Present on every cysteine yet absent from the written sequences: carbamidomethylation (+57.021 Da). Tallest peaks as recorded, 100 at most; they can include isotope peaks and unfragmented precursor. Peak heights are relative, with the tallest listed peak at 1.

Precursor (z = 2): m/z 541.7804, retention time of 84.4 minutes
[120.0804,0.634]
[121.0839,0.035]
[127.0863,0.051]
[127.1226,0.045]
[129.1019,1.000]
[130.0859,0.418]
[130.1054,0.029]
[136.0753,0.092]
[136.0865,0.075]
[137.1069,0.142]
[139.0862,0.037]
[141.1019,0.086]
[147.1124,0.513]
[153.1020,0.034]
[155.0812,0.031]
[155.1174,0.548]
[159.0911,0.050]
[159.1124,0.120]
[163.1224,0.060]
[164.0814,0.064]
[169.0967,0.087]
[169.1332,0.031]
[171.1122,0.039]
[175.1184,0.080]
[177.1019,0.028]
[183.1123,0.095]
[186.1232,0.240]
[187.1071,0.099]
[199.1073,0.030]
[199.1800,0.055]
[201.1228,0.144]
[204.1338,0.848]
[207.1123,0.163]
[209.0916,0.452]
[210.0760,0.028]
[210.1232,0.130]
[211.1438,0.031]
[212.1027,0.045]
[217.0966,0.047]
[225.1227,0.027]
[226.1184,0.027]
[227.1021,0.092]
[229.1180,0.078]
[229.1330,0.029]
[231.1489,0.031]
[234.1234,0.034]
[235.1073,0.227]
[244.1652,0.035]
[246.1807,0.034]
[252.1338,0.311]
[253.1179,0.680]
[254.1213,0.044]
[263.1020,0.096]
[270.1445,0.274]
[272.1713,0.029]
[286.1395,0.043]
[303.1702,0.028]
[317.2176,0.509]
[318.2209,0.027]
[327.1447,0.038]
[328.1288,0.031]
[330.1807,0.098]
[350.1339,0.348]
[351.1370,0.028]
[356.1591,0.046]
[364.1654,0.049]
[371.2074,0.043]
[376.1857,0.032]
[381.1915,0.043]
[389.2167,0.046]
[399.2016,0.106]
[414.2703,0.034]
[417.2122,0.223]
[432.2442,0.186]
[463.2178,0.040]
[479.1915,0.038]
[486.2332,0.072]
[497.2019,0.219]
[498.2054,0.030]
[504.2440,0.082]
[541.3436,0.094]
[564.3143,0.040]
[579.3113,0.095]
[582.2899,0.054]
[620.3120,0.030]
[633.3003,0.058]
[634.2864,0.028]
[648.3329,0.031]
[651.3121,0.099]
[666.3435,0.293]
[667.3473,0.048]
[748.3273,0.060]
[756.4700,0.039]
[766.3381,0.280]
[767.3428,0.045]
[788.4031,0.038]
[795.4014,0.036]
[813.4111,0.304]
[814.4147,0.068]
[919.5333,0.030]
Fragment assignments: imm F = 120.0804; imm F M+1 = 121.0839; y1-H2O = 129.1019; y1-NH3 = 130.0859; y1-H2O M+1 = 130.1054; y1 = 147.1124; internal LG = 171.1122; y2-H2O = 186.1232; y2-NH3 = 187.1071; internal DL-CO = 201.1228; y2 = 204.1338; internal FS-CO = 207.1123; internal FS-H2O = 217.0966; internal DL = 229.1180; internal FS = 235.1073; b2-H2O = 252.1338; b2-NH3 = 253.1179; b2-NH3 M+1 = 254.1213; internal FD = 263.1020; b2 = 270.1445; internal DLG = 286.1395; y3 = 317.2176; y3 M+1 = 318.2209; internal SFD = 350.1339; internal SFD M+1 = 351.1370; internal FDL = 376.1857; a3 = 389.2167; b3-H2O = 399.2016; b3 = 417.2122; y4 = 432.2442; internal SFDL = 463.2178; b4-H2O = 486.2332; internal FSFD = 497.2019; internal FSFD M+1 = 498.2054; b4 = 504.2440; y5 = 579.3113; b5-H2O = 633.3003; b5-NH3 = 634.2864; y6-H2O = 648.3329; b5 = 651.3121; y6 = 666.3435; y6 M+1 = 667.3473; b6-H2O = 748.3273; b6 = 766.3381; b6 M+1 = 767.3428; y7-H2O = 795.4014; y7 = 813.4111; y7 M+1 = 814.4147
Proposed sequence: [+26.0157]-DKFSFDLGK
Confidence: 0.90
Competing matches: -
Mods: an acetaldehyde adduct on the N-terminus
Share of listed intensity explained: 72%
Backbone bonds with an ion: 7 of 8
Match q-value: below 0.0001
Organism: Homo sapiens
Observed mass: 1081.546 Da

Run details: This one is from Homo sapiens. The study characterises S656, a molecular glue degrader that drives CRL4-dependent degradation of cyclin K, found in a phenotypic screen of primary acute myeloid leukemia specimens. Whole-proteome mass spectrometry compared OCI-AML5 cells treated for 5 hours with 8 µM S656 or DMSO vehicle in biological triplicate. The sample: strain: OCI-AML5; material: cells. Digestion was done with trypsin. The measurements used Q Exactive HF as the mass spectrometer and HCD for fragmentation.